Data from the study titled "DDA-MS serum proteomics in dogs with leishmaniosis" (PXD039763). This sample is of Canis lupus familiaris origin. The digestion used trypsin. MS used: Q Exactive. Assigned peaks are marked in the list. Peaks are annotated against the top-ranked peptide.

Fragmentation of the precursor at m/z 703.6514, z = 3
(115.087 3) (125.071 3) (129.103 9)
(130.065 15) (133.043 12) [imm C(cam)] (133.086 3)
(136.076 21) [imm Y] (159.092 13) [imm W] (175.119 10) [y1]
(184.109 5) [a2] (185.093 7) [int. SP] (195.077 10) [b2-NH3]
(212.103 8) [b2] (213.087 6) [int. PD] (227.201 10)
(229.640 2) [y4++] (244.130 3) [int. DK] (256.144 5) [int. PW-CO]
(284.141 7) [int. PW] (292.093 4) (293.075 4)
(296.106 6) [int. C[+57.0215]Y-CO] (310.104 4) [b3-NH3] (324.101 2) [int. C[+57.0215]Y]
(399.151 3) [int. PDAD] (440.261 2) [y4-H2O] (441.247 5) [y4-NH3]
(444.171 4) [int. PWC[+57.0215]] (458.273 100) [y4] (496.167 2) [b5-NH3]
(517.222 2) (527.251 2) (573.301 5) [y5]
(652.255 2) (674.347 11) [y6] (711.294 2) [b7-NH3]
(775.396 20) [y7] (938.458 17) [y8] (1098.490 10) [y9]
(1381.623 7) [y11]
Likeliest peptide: NPDADKSPWC[+57.0215]YTTDPSVR [99%]
Mass error: +2.6 ppm; Backbone bonds with an ion: 9 of 17; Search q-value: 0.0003; Precursor neutral mass: 2107.932 Da; Residues whose order the peaks leave open: N1-P2, D3-S7, P8-W9, P15-V17